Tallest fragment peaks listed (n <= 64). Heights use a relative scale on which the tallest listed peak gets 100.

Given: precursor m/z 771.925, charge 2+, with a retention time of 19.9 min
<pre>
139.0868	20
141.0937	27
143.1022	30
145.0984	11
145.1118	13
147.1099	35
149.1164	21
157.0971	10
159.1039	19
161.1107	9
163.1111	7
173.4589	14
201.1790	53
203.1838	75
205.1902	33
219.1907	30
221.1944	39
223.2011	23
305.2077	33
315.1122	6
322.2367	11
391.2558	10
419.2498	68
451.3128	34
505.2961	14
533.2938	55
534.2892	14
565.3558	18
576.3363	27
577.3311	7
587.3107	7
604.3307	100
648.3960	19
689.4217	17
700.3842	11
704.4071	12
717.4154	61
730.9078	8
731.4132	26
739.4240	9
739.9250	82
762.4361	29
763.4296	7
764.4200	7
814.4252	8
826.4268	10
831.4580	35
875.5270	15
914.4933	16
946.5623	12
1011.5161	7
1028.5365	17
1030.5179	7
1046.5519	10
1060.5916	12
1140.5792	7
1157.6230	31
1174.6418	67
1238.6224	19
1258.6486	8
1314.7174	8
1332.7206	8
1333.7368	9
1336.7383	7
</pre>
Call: [iTRAQ8plex]-NNAINM[Oxidation]NK[iTRAQ8plex] - about even; else [iTRAQ8plex]-NNALNM[Oxidation]NK[iTRAQ8plex] - about even
Peak identities under the best match:
<pre>
139.0868	20 = none
141.0937	27 = none
143.1022	30 = none
145.0984	11 = none
145.1118	13 = none
147.1099	35 = none
149.1164	21 = none
157.0971	10 = none
159.1039	19 = none
161.1107	9 = none
163.1111	7 = none
173.4589	14 = none
201.1790	53 = none
203.1838	75 = none
205.1902	33 = none
219.1907	30 = none
221.1944	39 = none
223.2011	23 = none
305.2077	33 = cleaved tag
315.1122	6 = none
322.2367	11 = none
391.2558	10 = a1
419.2498	68 = b1
451.3128	34 = y1
505.2961	14 = a2
533.2938	55 = b2
534.2892	14 = none
565.3558	18 = y2
576.3363	27 = a3
577.3311	7 = none
587.3107	7 = b3-NH3
604.3307	100 = b3
648.3960	19 = y3-CH4SO
689.4217	17 = a4
700.3842	11 = b4-NH3
704.4071	12 = none
717.4154	61 = b4
730.9078	8 = none
731.4132	26 = none
739.4240	9 = none
739.9250	82 = prec-CH4SO(2+)
762.4361	29 = y4-CH4SO
763.4296	7 = none
764.4200	7 = none
814.4252	8 = b5-NH3
826.4268	10 = y4
831.4580	35 = b5
875.5270	15 = none
914.4933	16 = b6-CH4SO
946.5623	12 = none
1011.5161	7 = none
1028.5365	17 = b7-CH4SO
1030.5179	7 = none
1046.5519	10 = none
1060.5916	12 = y7-CH4SO
1140.5792	7 = none
1157.6230	31 = none
1174.6418	67 = none
1238.6224	19 = none
1258.6486	8 = none
1314.7174	8 = none
1332.7206	8 = none
1333.7368	9 = none
1336.7383	7 = none
</pre>

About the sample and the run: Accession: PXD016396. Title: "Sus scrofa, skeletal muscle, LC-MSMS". Sample from Sus scrofa domesticus. Experimental condition: run type: fraction series; strain: Duroc x Landrace x Large White crossbred; material: longissimus dorsi skeletal muscle; multiplexed diets: control (1.31% lysine), lysine deficiency (0.83% lysine), lysine rescue, pooled reference; fraction: 14. Protease used: trypsin. The mass spectrometer used was Orbitrap Fusion, with HCD as the fragmentation method.